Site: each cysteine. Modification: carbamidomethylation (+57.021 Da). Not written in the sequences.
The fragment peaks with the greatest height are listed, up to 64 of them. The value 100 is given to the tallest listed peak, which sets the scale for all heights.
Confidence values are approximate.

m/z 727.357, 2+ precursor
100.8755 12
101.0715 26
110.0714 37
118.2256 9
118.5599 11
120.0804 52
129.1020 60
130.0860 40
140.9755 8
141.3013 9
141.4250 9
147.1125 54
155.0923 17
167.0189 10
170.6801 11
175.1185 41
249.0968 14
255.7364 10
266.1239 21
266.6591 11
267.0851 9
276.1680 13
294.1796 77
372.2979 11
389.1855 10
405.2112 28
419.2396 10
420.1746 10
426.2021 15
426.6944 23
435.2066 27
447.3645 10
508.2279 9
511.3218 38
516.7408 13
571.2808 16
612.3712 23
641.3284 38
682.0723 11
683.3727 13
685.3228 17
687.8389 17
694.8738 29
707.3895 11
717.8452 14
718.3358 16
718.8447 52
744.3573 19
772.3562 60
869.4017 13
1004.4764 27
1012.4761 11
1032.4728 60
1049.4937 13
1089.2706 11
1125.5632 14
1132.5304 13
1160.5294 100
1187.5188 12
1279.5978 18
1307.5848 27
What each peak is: 147.11 (y1 +K) | 294.18 (y2 +F) | 1012.48 (y8) | 1125.56 (y9 +I) | 641.33 (y10++ +R) | 571.28 (b5) | 685.32 (b6 +N) | 772.36 (b7 +S) | 869.40 (b8 +P) | 435.21 (b8++) | 1032.47 (b9 +Y) | 516.74 (b9++) | 1160.53 (b10 +Q) | 1307.58 (b11 +F) | 129.10 (y1-H2O) | 130.09 (y1-NH3) | 276.17 (y2-H2O) | 405.21 (y3-NH3) | 426.20 (b8-H2O++) | 426.69 (b8-NH3++) | 508.23 (b9-NH3++) | 744.36 (a7) | 1004.48 (a9) | 1132.53 (a10) | 1279.60 (a11) | 718.84 (precursor-NH3++) | 101.07 (immonium Q) | 120.08 (immonium F)
ID: GDRIENSPYQFK - secure, 99%
Modifications: none
Chemical formula: C64H96N18O21
Calculated monoisotopic mass: 1452.6997 Da
Bond coverage: 10 of 11
Species: Marchantia polymorpha
Observed mass: 1452.699 Da
Order not fixed by the main ion series: G1-D2

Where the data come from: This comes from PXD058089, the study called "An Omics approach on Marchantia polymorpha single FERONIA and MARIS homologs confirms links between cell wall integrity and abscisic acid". Sample origin: Marchantia polymorpha. Conditions of this sample: run type: fraction series; material: thallus with rhizoids; pooled conditions: Tak-1, Tak-2, Mpfer-1, Mpmri-1; extract: strong cation exchange fractionation; fraction: SCX fraction 8. The peptides come from proteins digested with trypsin. The fragmentation method was HCD, and the measurements were made on Q Exactive Plus.